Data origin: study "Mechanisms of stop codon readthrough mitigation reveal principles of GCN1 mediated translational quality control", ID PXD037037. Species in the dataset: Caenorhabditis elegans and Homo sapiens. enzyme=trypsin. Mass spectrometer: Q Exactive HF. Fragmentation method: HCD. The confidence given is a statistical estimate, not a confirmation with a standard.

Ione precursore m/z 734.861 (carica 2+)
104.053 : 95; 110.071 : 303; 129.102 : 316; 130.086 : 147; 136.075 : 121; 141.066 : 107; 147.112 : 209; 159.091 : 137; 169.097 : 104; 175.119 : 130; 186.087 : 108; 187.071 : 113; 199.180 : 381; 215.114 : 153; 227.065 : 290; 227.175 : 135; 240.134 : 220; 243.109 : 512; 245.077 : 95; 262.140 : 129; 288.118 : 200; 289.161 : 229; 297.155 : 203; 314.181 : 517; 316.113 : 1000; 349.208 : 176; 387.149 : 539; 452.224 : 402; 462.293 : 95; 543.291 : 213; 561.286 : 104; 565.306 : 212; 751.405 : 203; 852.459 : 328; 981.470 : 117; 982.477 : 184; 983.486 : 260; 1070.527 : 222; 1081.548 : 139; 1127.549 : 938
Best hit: GGAGVGSMTK(cm)IYGGR
Probability correct: 75%
Measured neutral mass: 1467.707 Da
Fragment assignments:
104.05 → imm(M)
136.08 → imm(Y)
175.12 → y1
186.09 → b3
215.11 → y2-17
243.11 → b4
289.16 → y3
452.22 → y4
565.31 → y5
751.41 → y6
852.46 → y7
983.49 → y8
1070.53 → y9
1127.55 → y10